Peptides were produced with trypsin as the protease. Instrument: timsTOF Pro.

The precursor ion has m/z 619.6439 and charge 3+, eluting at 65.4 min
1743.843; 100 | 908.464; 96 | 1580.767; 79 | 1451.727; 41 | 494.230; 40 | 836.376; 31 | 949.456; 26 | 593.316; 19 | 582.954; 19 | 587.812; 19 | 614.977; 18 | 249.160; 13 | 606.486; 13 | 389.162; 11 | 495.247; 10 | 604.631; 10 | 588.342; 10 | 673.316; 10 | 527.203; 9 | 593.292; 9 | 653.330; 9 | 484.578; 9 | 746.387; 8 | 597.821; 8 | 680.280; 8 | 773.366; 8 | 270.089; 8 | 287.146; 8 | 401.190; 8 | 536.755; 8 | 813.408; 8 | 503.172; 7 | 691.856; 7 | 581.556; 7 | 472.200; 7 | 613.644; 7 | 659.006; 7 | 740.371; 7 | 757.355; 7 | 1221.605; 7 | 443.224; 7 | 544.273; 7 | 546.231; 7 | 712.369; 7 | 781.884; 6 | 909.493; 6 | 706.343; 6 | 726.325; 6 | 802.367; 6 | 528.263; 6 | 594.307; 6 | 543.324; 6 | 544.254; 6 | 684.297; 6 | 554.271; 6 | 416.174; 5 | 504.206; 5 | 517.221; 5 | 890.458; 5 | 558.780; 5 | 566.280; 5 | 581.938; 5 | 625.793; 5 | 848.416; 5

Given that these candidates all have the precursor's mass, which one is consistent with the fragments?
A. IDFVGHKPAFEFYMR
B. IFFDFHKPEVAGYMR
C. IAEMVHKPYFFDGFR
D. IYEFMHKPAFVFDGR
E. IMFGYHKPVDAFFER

Which one? D, IYEFMHKPAFVFDGR.

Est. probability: 0.99
Interpreted peaks:
a(2)+: 249.160
int FMH: 416.174
y(12)+++: 484.578
y(4)+: 494.230
int FMHK: 544.273
y(5)+: 593.316
precursor-H2O+++: 613.644
b(5)+: 684.297
y(6)+: 740.371
y(13)-H2O++: 781.884
b(13)++: 813.408
y(8)-H2O+: 890.458
y(8)+: 908.464
b(7)+: 949.456
y(12)+: 1451.727
y(13)+: 1580.767
y(14)+: 1743.843